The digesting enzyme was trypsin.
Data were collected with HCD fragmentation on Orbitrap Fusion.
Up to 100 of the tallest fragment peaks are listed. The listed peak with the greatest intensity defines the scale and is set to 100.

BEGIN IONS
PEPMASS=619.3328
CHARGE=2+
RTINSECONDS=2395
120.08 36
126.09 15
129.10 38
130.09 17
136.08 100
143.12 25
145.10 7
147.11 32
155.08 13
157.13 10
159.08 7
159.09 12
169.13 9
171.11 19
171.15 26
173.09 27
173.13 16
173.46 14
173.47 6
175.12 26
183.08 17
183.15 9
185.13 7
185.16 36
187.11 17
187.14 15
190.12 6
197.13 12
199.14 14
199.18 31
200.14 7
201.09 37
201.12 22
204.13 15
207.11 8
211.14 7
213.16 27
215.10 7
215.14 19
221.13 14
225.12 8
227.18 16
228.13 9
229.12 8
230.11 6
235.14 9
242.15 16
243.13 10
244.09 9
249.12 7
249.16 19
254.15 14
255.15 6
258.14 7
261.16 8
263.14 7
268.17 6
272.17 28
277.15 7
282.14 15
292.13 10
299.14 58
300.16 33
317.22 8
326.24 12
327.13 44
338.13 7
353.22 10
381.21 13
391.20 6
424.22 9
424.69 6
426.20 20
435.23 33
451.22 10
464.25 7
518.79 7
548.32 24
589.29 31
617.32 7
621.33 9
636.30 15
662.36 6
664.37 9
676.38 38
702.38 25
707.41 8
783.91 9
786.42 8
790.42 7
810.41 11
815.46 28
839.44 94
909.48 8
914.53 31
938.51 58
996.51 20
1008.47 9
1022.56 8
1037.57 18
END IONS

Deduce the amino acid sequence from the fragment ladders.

The 2+ precursor ion, m/z 619.3328, has neutral mass 1236.651 Da.

Beginning at water plus a proton (19.018), read the y ions from the C-terminus:
y1 175.12: +156.10 = R
y2 272.17: +97.05 = P
y3 435.23: +163.06 = Y
y4 548.32: +113.09 = L/I
y5 676.38: +128.06 = Q
y6 839.44: +163.06 = Y
y7 938.51: +99.07 = V
y8 1037.57: +99.06 = V
From the final y ion to the full peptide (MH+): 200.09 = a gap that may be A + E (this step gives no order)

Here is the b series, read from the N-terminus and starting from a proton (1.007):
b2 201.09: +200.08 = a gap that may be A + E (this step gives no order)
b3 300.16: +99.07 = V

Putting the steps together: <200.08>VVYQLYPR. This is not a full sequence. I and L are not distinguished.

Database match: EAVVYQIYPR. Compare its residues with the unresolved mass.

200.08 = EA (calculated 200.080)
Calculated mass 1236.650 Da; observed 1236.651 Da.

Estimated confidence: very strong
Peak annotations: y(1) (175.12) | y(2) (272.17) | y(3) (435.23) | y(4) (548.32) | y(5) (676.38) | y(6) (839.44) | y(7) (938.51) | y(8) (1037.57) | b(2) (201.09) | b(3) (300.16) | y(2)-NH3 (255.15) | b(2)-H2O (183.08) | b(3)-H2O (282.14) | b(4)-H2O (381.21) | a(2) (173.09) | VYQ internal (391.20) | imm(Y) (136.08)